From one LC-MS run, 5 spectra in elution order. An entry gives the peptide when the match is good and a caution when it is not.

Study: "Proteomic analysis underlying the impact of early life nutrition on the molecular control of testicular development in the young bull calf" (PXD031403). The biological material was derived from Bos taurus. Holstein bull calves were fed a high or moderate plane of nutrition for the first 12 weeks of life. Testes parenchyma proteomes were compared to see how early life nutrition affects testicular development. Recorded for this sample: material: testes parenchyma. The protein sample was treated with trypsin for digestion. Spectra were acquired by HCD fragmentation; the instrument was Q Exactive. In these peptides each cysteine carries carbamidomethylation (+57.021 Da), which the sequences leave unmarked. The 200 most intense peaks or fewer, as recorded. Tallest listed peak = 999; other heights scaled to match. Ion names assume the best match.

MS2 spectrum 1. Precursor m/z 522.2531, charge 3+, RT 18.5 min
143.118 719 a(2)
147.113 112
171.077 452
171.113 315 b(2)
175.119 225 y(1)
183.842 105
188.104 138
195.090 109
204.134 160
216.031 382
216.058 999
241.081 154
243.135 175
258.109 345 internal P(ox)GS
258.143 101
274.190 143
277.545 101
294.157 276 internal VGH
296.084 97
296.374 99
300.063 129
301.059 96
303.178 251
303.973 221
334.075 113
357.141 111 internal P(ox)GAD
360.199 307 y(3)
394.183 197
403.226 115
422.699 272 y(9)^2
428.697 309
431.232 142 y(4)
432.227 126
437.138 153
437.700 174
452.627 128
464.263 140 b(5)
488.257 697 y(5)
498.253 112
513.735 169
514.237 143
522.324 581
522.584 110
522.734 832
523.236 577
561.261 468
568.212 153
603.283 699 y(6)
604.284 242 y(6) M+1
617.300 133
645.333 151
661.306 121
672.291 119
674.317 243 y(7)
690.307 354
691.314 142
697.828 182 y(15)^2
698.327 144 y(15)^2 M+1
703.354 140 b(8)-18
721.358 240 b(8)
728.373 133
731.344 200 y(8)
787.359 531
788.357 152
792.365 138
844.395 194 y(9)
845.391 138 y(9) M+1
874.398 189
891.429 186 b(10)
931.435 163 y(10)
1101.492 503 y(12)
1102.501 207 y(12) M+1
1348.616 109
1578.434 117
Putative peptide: GLVGHP(ox)GSP(ox)GADGAQGR, probability 70%; or another sequence or form, probability 30%

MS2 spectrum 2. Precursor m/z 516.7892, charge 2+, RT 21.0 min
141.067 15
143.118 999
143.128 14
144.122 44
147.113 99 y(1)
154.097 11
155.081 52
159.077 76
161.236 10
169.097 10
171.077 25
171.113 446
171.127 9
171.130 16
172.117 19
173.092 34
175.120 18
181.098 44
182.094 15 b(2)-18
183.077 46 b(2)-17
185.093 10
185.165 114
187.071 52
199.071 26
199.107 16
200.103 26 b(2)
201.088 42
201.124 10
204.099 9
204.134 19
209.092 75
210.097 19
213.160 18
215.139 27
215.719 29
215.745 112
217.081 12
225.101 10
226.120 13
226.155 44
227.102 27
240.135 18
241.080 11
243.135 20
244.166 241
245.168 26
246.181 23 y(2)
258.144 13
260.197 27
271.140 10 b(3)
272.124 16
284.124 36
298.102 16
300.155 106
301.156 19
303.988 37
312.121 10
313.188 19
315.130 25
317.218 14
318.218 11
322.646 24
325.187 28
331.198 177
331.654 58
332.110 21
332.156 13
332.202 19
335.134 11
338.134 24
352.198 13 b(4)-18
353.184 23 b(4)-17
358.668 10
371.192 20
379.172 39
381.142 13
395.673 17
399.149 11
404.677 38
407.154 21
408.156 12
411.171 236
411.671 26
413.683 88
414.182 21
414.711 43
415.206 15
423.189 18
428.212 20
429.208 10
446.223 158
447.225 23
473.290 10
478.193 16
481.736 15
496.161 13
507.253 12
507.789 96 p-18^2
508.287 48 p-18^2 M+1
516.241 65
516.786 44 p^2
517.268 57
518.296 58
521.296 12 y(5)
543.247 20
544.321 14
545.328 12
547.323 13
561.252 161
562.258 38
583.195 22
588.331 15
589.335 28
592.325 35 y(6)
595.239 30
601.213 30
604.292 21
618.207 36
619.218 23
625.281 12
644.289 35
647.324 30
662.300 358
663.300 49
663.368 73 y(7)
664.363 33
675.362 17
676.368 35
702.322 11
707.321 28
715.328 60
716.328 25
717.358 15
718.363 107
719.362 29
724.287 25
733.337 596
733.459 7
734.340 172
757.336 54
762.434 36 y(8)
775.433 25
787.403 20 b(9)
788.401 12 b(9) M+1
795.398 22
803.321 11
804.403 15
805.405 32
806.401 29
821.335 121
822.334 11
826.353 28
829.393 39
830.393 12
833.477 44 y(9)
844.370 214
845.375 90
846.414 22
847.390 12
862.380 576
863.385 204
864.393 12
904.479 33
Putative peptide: QAAVAASTSVK, probability 40%; or another sequence or form, probability 60%

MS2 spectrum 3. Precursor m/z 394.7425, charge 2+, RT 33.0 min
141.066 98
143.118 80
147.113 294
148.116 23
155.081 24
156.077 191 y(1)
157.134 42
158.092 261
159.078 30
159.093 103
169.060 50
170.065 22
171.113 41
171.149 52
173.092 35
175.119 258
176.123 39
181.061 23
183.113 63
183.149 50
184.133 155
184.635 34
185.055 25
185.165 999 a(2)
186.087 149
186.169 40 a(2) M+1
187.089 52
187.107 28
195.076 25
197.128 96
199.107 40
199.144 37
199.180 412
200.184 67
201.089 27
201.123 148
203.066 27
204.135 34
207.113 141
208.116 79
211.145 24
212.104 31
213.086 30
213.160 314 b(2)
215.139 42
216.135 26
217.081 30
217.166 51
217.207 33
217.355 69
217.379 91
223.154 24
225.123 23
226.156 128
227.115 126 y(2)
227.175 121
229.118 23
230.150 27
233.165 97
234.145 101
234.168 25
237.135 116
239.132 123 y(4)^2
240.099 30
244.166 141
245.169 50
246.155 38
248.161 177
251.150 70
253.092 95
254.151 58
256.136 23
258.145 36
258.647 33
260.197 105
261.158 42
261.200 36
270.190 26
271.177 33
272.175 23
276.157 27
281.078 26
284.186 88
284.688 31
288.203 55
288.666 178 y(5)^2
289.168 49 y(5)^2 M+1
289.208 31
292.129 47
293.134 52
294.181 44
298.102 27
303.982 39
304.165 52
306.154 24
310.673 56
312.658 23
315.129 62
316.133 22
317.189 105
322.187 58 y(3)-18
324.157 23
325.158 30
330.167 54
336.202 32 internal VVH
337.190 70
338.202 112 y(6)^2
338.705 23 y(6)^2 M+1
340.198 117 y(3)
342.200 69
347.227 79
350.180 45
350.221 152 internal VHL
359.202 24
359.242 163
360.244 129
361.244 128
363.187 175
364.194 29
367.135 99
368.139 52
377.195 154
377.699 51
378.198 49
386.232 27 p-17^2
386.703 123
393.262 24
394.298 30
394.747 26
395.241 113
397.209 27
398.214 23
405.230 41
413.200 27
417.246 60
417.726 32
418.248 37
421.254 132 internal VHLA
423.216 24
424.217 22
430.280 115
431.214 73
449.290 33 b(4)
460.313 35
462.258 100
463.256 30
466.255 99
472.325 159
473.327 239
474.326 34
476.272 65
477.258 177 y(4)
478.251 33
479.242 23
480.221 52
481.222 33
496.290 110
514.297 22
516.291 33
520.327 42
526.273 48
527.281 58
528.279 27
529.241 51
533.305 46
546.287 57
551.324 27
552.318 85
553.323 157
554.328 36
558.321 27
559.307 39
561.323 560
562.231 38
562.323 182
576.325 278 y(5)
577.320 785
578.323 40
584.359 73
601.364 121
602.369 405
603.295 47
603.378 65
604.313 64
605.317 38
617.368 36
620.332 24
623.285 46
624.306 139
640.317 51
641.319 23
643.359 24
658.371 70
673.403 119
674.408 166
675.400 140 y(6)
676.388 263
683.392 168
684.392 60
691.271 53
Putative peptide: IVVHLAH, probability 99%
Modifications: none
Elemental formula: C37H61N11O8
Theoretical neutral mass: 787.4705 Da
Backbone bonds with an ion: 6 of 6

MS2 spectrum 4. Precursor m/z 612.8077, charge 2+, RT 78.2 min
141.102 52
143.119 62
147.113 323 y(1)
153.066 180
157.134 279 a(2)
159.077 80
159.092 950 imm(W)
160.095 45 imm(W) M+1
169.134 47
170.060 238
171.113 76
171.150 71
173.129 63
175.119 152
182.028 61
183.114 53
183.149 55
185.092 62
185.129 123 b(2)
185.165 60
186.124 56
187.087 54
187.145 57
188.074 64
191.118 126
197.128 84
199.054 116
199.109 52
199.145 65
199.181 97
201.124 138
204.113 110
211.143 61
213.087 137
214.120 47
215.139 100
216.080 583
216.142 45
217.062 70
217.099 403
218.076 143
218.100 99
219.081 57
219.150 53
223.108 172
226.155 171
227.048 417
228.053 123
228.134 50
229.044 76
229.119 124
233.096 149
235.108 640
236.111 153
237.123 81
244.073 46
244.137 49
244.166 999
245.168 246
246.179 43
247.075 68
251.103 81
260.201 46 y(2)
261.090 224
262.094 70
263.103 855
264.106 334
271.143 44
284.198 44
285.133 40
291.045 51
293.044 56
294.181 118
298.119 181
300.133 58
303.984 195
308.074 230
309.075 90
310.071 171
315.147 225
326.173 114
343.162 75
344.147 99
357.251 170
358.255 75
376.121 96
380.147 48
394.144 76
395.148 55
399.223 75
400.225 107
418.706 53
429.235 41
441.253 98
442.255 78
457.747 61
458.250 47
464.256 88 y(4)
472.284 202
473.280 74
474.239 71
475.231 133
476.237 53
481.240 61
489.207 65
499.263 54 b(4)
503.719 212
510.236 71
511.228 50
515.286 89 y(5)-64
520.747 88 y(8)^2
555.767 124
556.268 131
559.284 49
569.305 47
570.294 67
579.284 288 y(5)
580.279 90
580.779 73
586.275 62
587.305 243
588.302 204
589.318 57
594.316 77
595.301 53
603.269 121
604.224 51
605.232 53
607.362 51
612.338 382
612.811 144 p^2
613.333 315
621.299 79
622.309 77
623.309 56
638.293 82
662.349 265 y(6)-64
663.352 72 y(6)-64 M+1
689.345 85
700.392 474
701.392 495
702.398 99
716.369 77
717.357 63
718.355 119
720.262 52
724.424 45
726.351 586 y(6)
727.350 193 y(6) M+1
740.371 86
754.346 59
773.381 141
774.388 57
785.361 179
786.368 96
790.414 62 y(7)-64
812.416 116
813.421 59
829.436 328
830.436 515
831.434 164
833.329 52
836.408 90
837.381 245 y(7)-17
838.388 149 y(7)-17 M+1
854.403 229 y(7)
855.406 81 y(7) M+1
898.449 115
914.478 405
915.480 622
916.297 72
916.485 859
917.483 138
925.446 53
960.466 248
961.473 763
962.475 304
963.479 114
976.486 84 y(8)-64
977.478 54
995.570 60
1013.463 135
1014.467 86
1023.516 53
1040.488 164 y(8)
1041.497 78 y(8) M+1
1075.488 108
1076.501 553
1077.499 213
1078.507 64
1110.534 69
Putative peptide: ALWQFN(deam)GM(ox)IK, probability 85%; or another sequence or form, probability 15%
Modifications: deamidation on N6 and oxidation on M8
Elemental formula: C57H85N13O15S
Theoretical neutral mass: 1223.6009 Da
Backbone bonds with an ion: 7 of 9

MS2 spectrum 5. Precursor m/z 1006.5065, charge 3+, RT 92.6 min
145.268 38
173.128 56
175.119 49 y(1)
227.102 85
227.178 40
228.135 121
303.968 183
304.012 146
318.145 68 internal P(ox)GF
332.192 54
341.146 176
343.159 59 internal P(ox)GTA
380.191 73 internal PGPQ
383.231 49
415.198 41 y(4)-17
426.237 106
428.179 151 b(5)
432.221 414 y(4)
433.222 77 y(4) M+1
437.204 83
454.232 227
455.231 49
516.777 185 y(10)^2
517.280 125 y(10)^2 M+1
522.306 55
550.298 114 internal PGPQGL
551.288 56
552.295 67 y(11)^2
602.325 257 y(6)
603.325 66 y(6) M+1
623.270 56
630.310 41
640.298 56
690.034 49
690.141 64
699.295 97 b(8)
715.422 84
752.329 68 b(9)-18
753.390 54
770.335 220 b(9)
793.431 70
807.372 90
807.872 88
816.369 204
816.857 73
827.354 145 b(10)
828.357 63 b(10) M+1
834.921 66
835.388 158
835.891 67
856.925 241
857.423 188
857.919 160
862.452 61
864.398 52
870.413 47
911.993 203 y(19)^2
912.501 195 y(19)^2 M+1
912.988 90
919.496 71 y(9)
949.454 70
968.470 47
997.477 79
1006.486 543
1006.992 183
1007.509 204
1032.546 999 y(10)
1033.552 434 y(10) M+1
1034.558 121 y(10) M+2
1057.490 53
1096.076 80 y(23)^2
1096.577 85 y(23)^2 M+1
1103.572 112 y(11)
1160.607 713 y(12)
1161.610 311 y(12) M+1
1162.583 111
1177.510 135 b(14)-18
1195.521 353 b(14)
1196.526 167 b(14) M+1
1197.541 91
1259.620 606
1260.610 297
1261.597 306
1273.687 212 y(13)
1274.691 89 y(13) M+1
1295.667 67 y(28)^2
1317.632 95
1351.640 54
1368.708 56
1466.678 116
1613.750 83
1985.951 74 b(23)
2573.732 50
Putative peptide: GPSGEP(ox)GTAGPP(ox)GTPGPQGLLGAP(ox)GFLGLP(ox)GSR, probability 35%; or another sequence or form, probability 65%